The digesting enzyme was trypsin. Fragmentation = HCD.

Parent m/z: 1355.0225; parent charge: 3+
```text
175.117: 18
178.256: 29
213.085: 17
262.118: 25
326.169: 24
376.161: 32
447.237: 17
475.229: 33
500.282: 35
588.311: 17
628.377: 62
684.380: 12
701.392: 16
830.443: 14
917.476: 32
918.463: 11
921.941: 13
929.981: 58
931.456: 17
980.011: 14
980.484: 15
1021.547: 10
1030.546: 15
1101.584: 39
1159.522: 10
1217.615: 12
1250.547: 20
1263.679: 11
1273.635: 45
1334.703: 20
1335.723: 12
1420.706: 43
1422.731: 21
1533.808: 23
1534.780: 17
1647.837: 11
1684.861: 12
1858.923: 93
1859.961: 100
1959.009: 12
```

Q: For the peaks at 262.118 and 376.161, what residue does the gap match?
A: The two peaks differ by 114.043; this matches asparagine (N), residue mass 114.043.

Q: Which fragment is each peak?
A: 175.12 = y1 +R; 500.28 = y4 +PID; 628.38 = y5 +K; 830.44 = y7 +SD; 917.48 = y8 +S; 1030.55 = y9 +I; 1101.58 = y10 +A; 1273.64 = y12 +GD; 1420.71 = y13 +F; 1533.81 = y14 +L; 1858.92 = y17 +PDI; 929.98 = y17++; 262.12 = b2 +FN; 376.16 = b3 +N; 475.23 = b4 +V; 588.31 = b5 +L; 701.39 = b6 +L; 1263.68 = b11; 1334.70 = b12 +A; 684.38 = b6-NH3; 921.94 = b17-NH3++; 447.24 = a4; 213.09 = int. PD; 326.17 = int. PDI

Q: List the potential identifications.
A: FNNVLLTADKFASAGYM[Oxidation]VFVPDILFGDAISSDKPIDR, confident

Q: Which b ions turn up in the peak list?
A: b2, b3, b4, b5, b6, b11 and b12.

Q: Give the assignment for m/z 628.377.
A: That's y5 at m/z 628.377, in other words the last 5 residues (KPIDR), charge 1+.